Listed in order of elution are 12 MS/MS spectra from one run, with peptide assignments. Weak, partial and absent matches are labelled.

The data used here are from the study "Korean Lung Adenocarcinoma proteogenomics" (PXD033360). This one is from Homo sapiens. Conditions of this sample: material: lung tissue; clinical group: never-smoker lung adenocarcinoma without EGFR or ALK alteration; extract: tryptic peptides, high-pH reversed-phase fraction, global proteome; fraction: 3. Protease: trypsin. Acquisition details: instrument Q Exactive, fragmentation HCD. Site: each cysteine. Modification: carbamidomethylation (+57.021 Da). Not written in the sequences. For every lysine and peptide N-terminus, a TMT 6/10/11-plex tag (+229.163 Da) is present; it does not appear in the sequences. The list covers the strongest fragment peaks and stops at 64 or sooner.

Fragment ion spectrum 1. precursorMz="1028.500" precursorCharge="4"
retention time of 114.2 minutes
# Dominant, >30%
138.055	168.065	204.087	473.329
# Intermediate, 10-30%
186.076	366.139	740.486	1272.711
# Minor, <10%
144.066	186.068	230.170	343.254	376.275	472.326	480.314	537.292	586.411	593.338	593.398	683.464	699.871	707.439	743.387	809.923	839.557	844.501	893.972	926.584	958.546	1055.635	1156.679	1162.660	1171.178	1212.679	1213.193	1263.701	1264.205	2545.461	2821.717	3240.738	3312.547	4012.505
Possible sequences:
1. LHINHNNLTESVGPLPK plus an N-glycan near 1769 Da; its composition is open, taking the precursor as the M+1 isotope peak - high
Ion assignments:
376.275 → y1
473.329 → y2
586.411 → y3
683.464 → y4
740.486 → y5
839.557 → y6
926.584 → y7
1055.635 → y8
1156.679 → y9
343.254 → b1
480.314 → b2
593.398 → b3
707.439 → b4
844.501 → b5
958.546 → b6
593.338 → b8++
699.871 → b10-NH3++
743.387 → b11-NH3++
138.055 → ox HexNAc fragment
144.066 → ox HexNAc fragment
168.065 → ox HexNAc-2H2O
186.076 → ox HexNAc-H2O
204.087 → ox HexNAc
366.139 → ox HexHexNAc
1171.178 → Y0++
1272.711 → Y1++
230.170 → intact tag

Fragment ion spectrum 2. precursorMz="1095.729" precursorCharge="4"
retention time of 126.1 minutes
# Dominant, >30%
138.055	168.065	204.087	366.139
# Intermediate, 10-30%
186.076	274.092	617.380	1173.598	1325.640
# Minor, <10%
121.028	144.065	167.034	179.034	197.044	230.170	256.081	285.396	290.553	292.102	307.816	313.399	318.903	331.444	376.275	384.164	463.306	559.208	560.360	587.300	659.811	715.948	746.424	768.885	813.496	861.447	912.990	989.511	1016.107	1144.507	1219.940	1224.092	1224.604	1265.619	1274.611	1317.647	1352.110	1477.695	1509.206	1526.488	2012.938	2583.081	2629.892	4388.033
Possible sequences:
1. WNNTGCQALPSQDEGPSK, glycosylated (about 1931 Da of glycan, composition uncertain), taking the precursor as the M+2 isotope peak - high
Ion assignments:
376.275 → y1
463.306 → y2
560.360 → y3
617.380 → y4
746.424 → y5
861.447 → y6
989.511 → y7
1173.598 → y9
587.300 → y9++
1274.611 → b9
1144.507 → b8-NH3
138.055 → ox HexNAc fragment
144.065 → ox HexNAc fragment
168.065 → ox HexNAc-2H2O
186.076 → ox HexNAc-H2O
204.087 → ox HexNAc
366.139 → ox HexHexNAc
1224.092 → Y0++
1325.640 → Y1++
230.170 → intact tag
1224.604 → Y0++ iso1

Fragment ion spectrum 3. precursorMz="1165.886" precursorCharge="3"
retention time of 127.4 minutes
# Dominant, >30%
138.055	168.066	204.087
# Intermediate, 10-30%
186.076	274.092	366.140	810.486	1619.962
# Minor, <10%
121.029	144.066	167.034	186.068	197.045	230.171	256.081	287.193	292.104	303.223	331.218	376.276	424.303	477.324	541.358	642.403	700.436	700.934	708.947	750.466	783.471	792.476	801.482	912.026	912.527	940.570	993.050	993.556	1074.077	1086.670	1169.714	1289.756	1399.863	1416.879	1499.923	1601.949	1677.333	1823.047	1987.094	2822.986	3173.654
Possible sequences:
1. TPLTANITK plus an N-glycan near 2077 Da; its composition is open, taking the precursor as the M+2 isotope peak - high
Ion assignments:
376.276 → y1
477.324 → y2
1086.670 → y8
331.218 → b1
541.358 → b3
642.403 → b4
940.570 → b7
287.193 → y3-NH3++
303.223 → a1
138.055 → ox HexNAc fragment
144.066 → ox HexNAc fragment
168.066 → ox HexNAc-2H2O
186.076 → ox HexNAc-H2O
204.087 → ox HexNAc
366.140 → ox HexHexNAc
708.947 → Y0++
810.486 → Y1++
912.026 → Y2++
993.050 → Y3++
1074.077 → Y4++
1416.879 → Y0
1619.962 → Y1
1823.047 → Y2
230.171 → intact tag
912.527 → Y2++ iso1
993.556 → Y3++ iso1

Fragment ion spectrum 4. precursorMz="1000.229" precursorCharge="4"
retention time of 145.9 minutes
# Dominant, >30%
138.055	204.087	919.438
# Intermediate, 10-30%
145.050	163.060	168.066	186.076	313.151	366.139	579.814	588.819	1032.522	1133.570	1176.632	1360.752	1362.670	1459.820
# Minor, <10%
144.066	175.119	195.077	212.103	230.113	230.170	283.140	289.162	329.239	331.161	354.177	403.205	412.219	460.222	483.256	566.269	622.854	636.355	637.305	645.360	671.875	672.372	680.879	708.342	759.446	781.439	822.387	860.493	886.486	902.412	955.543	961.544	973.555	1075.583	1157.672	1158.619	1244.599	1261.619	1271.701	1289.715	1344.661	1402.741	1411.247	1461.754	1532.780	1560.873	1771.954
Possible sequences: unknown

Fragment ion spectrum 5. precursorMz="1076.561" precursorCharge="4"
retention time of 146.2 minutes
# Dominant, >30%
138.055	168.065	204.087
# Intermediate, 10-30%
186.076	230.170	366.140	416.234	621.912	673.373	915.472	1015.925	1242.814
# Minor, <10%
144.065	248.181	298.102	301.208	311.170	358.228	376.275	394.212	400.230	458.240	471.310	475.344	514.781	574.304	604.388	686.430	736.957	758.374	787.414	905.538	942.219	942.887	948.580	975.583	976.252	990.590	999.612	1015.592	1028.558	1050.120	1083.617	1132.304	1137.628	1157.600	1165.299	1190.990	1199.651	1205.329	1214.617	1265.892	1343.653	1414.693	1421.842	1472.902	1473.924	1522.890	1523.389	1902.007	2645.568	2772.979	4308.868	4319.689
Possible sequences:
1. ADGTVNQIEGEATPVN(+892.32)LTEPAKLEVK - high
Elemental formula: C175[13C]12H311N36[15N]3O74
Share of listed intensity explained: 78%
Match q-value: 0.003
Stretches of unproven order: G3-T4, P14-L17, P20-L23
Ion assignments:
376.275 → y1
475.344 → y2
604.388 → y3
1242.814 → y7
621.912 → y7++
686.430 → y8++
1472.902 → y9
736.957 → y9++
948.580 → y13++
301.208 → b1
416.234 → b2
574.304 → b4
673.373 → b5
787.414 → b6
915.472 → b7
1028.558 → b8
1157.600 → b9
1214.617 → b10
1343.653 → b11
1414.693 → b12
990.590 → y14-NH3++
138.055 → ox HexNAc fragment
144.065 → ox HexNAc fragment
168.065 → ox HexNAc-2H2O
186.076 → ox HexNAc-H2O
204.087 → ox HexNAc
366.140 → ox HexHexNAc
1137.628 → Y0+++
1205.329 → Y1+++
311.170 → internal PVN
230.170 → intact tag

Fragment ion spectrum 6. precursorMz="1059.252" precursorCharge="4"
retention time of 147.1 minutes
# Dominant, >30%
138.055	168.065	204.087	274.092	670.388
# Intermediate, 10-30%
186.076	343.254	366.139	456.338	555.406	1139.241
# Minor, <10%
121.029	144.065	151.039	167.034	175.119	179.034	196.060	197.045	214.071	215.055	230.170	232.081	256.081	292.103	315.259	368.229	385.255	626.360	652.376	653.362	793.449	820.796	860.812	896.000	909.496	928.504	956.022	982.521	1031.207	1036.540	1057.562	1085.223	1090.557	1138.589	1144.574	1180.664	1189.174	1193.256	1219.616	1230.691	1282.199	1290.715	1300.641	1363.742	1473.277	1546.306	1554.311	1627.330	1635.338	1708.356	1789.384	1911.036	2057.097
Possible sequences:
1. IIVPLNNREN(+1856.66)ISDPTSPLR - high
Elemental formula: C172[13C]4H294N33[15N]O84
Share of listed intensity explained: 75%
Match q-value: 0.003
Stretches of unproven order: P4-D13, P14-S16, P17-L18
Ion assignments:
175.119 → y1
385.255 → y3
670.388 → y6
343.254 → b1
456.338 → b2
555.406 → b3
368.229 → y3-NH3
652.376 → y6-H2O
653.362 → y6-NH3
315.259 → a1
138.055 → ox HexNAc fragment
144.065 → ox HexNAc fragment
168.065 → ox HexNAc-2H2O
186.076 → ox HexNAc-H2O
204.087 → ox HexNAc
274.092 → ox NeuAc-H2O
292.103 → ox NeuAc
366.139 → ox HexHexNAc
860.812 → Y1+++
909.496 → Y1+Fuc+++
928.504 → Y2+++
982.521 → Y3+++
1036.540 → Y4+++
1090.557 → Y5+++
1189.174 → Y0++
1290.715 → Y1++
1363.742 → Y1+Fuc++
1473.277 → Y3++
1554.311 → Y4++
1635.338 → Y5++
230.170 → intact tag

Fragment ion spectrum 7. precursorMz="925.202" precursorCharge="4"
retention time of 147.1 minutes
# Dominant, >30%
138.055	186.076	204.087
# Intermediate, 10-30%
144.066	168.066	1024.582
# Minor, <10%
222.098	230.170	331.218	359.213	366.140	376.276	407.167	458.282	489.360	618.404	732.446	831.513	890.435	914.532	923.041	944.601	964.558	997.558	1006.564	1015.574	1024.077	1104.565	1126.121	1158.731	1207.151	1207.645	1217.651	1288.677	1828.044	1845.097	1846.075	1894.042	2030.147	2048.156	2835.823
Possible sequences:
1. EVNDTLLVNELK plus an N-glycan near 1851 Da; its composition is open, taking the precursor as the M+2 isotope peak - high
Ion assignments:
376.276 → y1
489.360 → y2
618.404 → y3
732.446 → y4
831.513 → y5
944.601 → y6
1158.731 → y8
359.213 → b1
458.282 → b2
331.218 → a1
138.055 → ox HexNAc fragment
144.066 → ox HexNAc fragment
168.066 → ox HexNAc-2H2O
186.076 → ox HexNAc-H2O
204.087 → ox HexNAc
366.140 → ox HexHexNAc
923.041 → Y0++
1024.582 → Y1++
1126.121 → Y2++
1207.151 → Y3++
2048.156 → Y1
230.170 → intact tag
1207.645 → Y3++ iso1

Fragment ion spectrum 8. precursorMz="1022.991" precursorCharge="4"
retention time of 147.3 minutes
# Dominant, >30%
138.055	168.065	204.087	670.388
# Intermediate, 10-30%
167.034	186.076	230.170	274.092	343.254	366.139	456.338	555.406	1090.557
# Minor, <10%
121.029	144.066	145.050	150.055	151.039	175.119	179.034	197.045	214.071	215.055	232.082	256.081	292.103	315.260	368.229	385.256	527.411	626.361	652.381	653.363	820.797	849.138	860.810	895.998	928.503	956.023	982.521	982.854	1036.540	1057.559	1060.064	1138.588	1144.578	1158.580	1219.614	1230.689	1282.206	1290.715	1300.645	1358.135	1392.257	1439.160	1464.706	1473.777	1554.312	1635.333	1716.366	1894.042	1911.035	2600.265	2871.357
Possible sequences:
1. IIVPLNNREN(+1710.60)ISDPTSPLR as its M+1 isotope - high
Elemental formula: C166[13C]4H284N33[15N]O80
Share of listed intensity explained: 79%
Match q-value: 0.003
Stretches of unproven order: P4-D13, P14-S16, P17-L18
Ion assignments:
175.119 → y1
385.256 → y3
670.388 → y6
343.254 → b1
456.338 → b2
555.406 → b3
368.229 → y3-NH3
652.381 → y6-H2O
653.363 → y6-NH3
315.260 → a1
527.411 → a3
138.055 → ox HexNAc fragment
144.066 → ox HexNAc fragment
168.065 → ox HexNAc-2H2O
186.076 → ox HexNAc-H2O
204.087 → ox HexNAc
274.092 → ox NeuAc-H2O
292.103 → ox NeuAc
366.139 → ox HexHexNAc
860.810 → Y1+++
928.503 → Y2+++
982.521 → Y3+++
1036.540 → Y4+++
1090.557 → Y5+++
1290.715 → Y1++
1392.257 → Y2++
1554.312 → Y4++
1635.333 → Y5++
230.170 → intact tag
982.854 → Y3+++ iso1

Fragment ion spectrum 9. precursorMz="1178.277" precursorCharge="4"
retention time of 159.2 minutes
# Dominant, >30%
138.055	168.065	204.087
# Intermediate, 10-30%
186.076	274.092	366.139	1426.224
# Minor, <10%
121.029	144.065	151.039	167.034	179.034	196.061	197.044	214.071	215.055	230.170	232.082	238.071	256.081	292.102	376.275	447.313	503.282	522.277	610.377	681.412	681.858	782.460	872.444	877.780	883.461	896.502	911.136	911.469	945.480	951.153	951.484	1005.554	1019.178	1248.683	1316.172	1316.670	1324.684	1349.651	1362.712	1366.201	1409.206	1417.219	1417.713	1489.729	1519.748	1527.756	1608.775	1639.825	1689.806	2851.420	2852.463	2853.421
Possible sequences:
1. YELRVDLEDFENNTAYAK plus an N-glycan near 2061 Da; its composition is open, taking the precursor as the M+1 isotope peak - high
Ion assignments:
376.275 → y1
447.313 → y2
610.377 → y3
681.412 → y4
782.460 → y5
896.502 → y6
522.277 → b2
1005.554 → b6
503.282 → b6++
1362.712 → b9
681.858 → b9++
138.055 → ox HexNAc fragment
144.065 → ox HexNAc fragment
168.065 → ox HexNAc-2H2O
186.076 → ox HexNAc-H2O
204.087 → ox HexNAc
366.139 → ox HexHexNAc
883.461 → Y0+++
951.153 → Y1+++
1324.684 → Y0++
1426.224 → Y1++
1527.756 → Y2++
1608.775 → Y3++
1689.806 → Y4++
2851.420 → Y1
230.170 → intact tag
951.484 → Y1+++ iso1

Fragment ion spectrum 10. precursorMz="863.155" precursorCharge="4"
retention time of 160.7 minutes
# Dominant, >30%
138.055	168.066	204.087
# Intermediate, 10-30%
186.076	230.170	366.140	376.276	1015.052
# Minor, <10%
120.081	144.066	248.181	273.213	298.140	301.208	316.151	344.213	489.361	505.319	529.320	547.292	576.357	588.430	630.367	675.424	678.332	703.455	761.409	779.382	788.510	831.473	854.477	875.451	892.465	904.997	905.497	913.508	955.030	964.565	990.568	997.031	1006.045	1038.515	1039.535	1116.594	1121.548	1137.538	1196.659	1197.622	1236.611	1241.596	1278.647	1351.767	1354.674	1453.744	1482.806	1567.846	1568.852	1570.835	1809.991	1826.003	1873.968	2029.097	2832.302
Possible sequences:
1. N(+1622.58)MTLFSDLVAEK as its M+1 isotope - high
Elemental formula: C138[13C]8H240N20[15N]2O69S
Share of listed intensity explained: 80%
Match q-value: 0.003
Stretches of unproven order: T3-F5, S6-D7
Ion assignments:
376.276 → y1
505.319 → y2
576.357 → y3
675.424 → y4
788.510 → y5
990.568 → y7
1351.767 → y10
1482.806 → y11
344.213 → b1
1038.515 → b7
138.055 → ox HexNAc fragment
144.066 → ox HexNAc fragment
168.066 → ox HexNAc-2H2O
186.076 → ox HexNAc-H2O
204.087 → ox HexNAc
366.140 → ox HexHexNAc
913.508 → Y0++
1015.052 → Y1++
1116.594 → Y2++
1197.622 → Y3++
1278.647 → Y4++
1826.003 → Y0
2029.097 → Y1
298.140 → internal SDL-H2O
316.151 → internal SDL
120.081 → immonium F
230.170 → intact tag

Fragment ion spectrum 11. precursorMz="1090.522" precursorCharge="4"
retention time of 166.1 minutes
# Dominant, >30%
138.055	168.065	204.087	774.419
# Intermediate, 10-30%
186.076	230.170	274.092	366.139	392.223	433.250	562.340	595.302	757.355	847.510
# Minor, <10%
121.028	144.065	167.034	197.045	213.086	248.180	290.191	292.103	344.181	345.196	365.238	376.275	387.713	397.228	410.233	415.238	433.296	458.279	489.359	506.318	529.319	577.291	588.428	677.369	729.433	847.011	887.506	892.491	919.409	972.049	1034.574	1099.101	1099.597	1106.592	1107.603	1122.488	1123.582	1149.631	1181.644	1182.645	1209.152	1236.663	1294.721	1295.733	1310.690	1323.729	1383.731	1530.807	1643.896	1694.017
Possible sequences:
1. YLGNATAIFFLPDEGK, glycosylated (about 2143 Da of glycan, composition uncertain), taking the precursor as the M+2 isotope peak - high
Ion assignments:
376.275 → y1
433.296 → y2
562.340 → y3
774.419 → y5
387.713 → y5++
887.506 → y6
1034.574 → y7
1181.644 → y8
1294.721 → y9
506.318 → b2
1310.690 → b10-NH3
365.238 → a1
138.055 → ox HexNAc fragment
144.065 → ox HexNAc fragment
168.065 → ox HexNAc-2H2O
186.076 → ox HexNAc-H2O
204.087 → ox HexNAc
366.139 → ox HexHexNAc
1107.603 → Y0++
1209.152 → Y1++
1383.731 → Y2+Fuc++
213.086 → internal PD
230.170 → intact tag
1182.645 → y8 iso1
1295.733 → y9 iso1

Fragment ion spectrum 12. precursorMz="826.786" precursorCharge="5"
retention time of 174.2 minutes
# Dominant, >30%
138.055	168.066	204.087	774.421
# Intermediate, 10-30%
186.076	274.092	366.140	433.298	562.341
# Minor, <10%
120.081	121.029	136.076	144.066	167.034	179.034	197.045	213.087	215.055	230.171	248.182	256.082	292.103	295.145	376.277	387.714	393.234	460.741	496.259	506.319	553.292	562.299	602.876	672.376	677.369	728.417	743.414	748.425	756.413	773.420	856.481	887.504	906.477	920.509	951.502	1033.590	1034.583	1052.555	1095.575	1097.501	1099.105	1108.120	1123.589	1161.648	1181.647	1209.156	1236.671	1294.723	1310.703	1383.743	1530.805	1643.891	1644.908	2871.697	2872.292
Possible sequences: no peptide assigned